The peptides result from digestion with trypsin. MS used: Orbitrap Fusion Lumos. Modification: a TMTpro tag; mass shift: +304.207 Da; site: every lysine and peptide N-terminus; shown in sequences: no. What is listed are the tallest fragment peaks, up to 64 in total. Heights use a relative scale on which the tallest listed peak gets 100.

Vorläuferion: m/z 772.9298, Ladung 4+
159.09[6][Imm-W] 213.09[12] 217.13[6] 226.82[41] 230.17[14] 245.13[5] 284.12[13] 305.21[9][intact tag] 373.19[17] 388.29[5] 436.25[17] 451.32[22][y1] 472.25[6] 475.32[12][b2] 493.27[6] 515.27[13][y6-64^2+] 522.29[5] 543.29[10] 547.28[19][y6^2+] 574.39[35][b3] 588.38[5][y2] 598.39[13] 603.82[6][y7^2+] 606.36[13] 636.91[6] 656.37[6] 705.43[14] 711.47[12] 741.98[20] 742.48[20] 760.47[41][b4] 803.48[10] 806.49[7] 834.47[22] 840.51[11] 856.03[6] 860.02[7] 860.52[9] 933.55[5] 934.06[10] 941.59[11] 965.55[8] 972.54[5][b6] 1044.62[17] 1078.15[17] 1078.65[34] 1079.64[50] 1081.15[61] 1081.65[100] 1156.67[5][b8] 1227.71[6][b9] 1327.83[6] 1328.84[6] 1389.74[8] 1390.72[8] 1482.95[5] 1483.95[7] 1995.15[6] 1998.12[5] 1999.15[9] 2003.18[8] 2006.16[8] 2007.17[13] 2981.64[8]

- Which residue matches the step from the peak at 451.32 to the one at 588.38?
  With a residue mass of 137.06, histidine (H) matches the gap of 137.06.

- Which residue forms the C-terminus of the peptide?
  Lysine (K).

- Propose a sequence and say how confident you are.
  GIVWPDAIAPFQVAILPM[+15.9949]NM[+15.9949]HK, confident

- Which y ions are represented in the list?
  y1, y2, y6 and y7.

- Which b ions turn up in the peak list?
  b2, b3, b4, b6, b8 and b9.

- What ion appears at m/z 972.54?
  Peak m/z 972.54 -> b6: the first 6 residues (GIVWPD), charge 1+.